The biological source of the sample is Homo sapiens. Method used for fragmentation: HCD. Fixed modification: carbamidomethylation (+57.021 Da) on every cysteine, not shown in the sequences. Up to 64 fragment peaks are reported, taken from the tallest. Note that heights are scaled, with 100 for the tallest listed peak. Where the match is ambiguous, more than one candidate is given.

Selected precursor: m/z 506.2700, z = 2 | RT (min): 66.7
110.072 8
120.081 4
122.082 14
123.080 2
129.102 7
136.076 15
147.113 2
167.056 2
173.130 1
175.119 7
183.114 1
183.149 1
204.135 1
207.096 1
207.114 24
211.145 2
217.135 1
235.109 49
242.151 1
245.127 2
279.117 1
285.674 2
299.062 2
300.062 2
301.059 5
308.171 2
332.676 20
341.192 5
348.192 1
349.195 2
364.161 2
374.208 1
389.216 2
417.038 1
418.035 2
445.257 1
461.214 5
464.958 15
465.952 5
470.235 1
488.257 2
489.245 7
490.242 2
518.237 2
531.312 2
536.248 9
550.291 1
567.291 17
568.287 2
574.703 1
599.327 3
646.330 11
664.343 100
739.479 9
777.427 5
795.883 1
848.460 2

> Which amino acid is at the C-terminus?
The residue is lysine (K).

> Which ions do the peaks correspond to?
147.113 (y1 +K), 204.135 (y2 +G), 341.192 (y3 +H), 470.235 (y4 +E), 567.291 (y5 +P), 664.343 (y6 +P), 332.676 (y6++), 777.427 (y7 +I), 389.216 (y7++), 848.460 (y8 +A), 235.109 (b2 +YA), 348.192 (b3 +I), 129.102 (y1-H2O), 646.330 (y6-H2O), 207.114 (a2), 183.149 (int. IP-CO), 211.145 (int. IP), 364.161 (int. PEH), 461.214 (int. PPEH), 518.237 (int. PPEHG), 110.072 (H immonium), 136.076 (Y immonium)

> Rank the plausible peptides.
YAIPPEHGK (prob. 0.99)

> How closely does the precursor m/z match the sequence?
Against the calculated m/z of 506.2665, the error is +6.8 ppm.

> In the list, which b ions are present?
b2 and b3.

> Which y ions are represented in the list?
y1, y2, y3, y4, y5, y6, y7 and y8.